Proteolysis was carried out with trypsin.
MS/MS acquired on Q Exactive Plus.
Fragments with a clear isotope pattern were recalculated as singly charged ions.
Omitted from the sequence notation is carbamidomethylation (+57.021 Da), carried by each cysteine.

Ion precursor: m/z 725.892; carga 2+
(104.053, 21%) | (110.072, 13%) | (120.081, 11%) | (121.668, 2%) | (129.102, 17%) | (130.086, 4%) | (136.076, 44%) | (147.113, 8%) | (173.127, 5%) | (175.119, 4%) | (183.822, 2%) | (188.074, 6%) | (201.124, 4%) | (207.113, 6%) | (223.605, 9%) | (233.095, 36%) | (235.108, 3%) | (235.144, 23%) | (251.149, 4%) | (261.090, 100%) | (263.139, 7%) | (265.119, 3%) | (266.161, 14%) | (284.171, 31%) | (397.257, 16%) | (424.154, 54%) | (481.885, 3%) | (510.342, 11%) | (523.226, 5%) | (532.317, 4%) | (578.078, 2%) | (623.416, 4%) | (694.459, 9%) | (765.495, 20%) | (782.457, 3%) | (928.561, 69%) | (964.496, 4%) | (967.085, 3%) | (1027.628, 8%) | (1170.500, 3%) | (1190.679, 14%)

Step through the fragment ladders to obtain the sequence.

The precursor, m/z 725.892 with charge state 2+, has neutral mass 1449.769 Da.

Reading from the C-terminal end, the y series starts at water plus a proton (19.018):
y1 147.113: +128.095 = K
y2 284.171: +137.058 = H
y3 397.257: +113.086 = L/I
y4 510.342: +113.085 = L/I
y5 623.416: +113.074 = L/I
y6 694.459: +71.043 = A
y7 765.495: +71.036 = A
y8 928.561: +163.066 = Y
y9 1027.628: +99.067 = V
y10 1190.679: +163.051 = Y
Subtract the last y ion from the whole peptide (MH+): 260.10 = a gap (could be E + M, or P + Y, in either order)

b series, reading in from the N-terminus, initial value a proton (1.007):
b2 261.090: +260.083 = a gap (could be E + M, in either order)
b3 424.154: +163.064 = Y
b4 523.226: +99.072 = V

Putting the steps together: (260.083 Da)YVYAALLLHK. This is not a full sequence. Each L may be isoleucine.

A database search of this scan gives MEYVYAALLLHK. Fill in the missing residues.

- ME: calculated 260.083, observed 260.083
The peptide's calculated mass is 1449.769 Da.

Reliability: 0.99
Peak annotations:
Imm-M 104.053
Imm-H 110.072
y1-H2O 129.102
y1-NH3 130.086
Imm-Y 136.076
y1 147.113
YA-CO internal 207.113
a2 233.095
YA internal 235.108
YV-CO internal 235.144
LH internal 251.149
b2 261.090
YV internal 263.139
y2-H2O 266.161
y2 284.171
y3 397.257
b3 424.154
y4 510.342
b4 523.226
y5 623.416
y6 694.459
y7 765.495
y8 928.561
y9 1027.628
y10 1190.679